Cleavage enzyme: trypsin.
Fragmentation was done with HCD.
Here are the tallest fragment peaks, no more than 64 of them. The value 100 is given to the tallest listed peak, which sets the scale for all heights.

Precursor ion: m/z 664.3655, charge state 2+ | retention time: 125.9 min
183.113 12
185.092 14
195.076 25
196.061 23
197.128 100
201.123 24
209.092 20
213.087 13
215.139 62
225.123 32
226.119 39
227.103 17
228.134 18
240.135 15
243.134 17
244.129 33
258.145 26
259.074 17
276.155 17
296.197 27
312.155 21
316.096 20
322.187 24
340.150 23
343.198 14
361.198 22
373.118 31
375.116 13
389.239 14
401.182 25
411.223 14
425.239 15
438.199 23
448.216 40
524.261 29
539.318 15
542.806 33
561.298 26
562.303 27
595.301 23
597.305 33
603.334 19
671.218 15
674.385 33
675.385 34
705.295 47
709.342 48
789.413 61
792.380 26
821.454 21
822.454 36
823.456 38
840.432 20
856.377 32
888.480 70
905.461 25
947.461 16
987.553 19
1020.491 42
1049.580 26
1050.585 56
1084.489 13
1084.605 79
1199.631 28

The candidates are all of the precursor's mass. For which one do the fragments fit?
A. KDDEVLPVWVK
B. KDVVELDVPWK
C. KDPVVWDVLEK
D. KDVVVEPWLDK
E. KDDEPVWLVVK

The peptide is KDPVVWDVLEK (C). Matched b and y ions: 4 for A, 5 for B, 12 for C, 6 for D and 4 for E.

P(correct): 0.99
Peaks accounted for:
226.119 → b2-H2O+
227.103 → b2-NH3+
244.129 → b2+
258.145 → y2-H2O+
276.155 → y2+
296.197 → int(PVV)
312.155 → int(DPV)
389.239 → y3+
401.182 → int(VWD)
411.223 → int(DPVV)
539.318 → b5+
542.806 → y9++
597.305 → int(PVVWD)
603.334 → y5+
789.413 → y6+
840.432 → b7+
888.480 → y7+
987.553 → y8+
1084.605 → y9+
1199.631 → y10+
Probably mixed in: EM[Oxidation]GGLFILGSER/2 at m/z 662.83, with y4+ 448.216, y5+ 561.298, y6+ 674.385, y7+ 821.454